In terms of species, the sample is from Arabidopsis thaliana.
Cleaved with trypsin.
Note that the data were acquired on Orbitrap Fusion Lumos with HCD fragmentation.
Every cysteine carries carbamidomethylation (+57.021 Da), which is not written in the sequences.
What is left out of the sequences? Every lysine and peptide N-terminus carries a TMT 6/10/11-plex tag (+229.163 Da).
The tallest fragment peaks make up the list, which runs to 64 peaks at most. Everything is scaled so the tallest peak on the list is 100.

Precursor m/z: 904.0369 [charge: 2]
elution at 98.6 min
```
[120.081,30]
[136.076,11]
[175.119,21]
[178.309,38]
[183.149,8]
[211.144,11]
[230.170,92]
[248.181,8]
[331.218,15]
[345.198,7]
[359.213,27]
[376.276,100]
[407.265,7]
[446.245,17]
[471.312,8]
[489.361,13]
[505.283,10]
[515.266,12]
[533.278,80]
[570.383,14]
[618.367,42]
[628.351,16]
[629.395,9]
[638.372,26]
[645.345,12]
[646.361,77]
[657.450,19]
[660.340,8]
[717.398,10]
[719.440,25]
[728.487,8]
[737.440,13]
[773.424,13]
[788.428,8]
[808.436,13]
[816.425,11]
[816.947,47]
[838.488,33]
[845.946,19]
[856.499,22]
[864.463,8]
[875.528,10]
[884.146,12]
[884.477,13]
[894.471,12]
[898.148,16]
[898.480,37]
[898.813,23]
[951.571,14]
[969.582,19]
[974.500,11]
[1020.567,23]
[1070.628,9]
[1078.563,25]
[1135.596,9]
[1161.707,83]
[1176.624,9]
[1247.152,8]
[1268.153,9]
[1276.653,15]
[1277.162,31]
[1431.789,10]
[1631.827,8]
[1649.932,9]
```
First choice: ESSIPLITVFDK
Posterior probability: 99%
Modified residues: only the fixed ones | Formula: C78[13C]8H141N15[15N]2O24 | Matched intensity: 55% | Bonds covered: 9 of 11 | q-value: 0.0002 | Observed mass: 1806.059 Da | Residues whose order the peaks leave open: P5-L6, F10-D11
Peak annotations: y1 376.276 | tag ion 230.170 | y8 1161.707 | b3 533.278 | b4 646.361 | a4 618.367 | y5 838.488 | imm(F) 120.081 | b1 359.213 | y3 638.372 | b6 856.499 | b7 969.582 | b2 446.245 | b4-18 628.351 | a1 331.218 | y6 951.571 | y4 737.440 | b3-18 515.266 | int IP 211.144 | b11 1431.789 | a3 505.283 | b8 1070.628 | int IP-28 183.149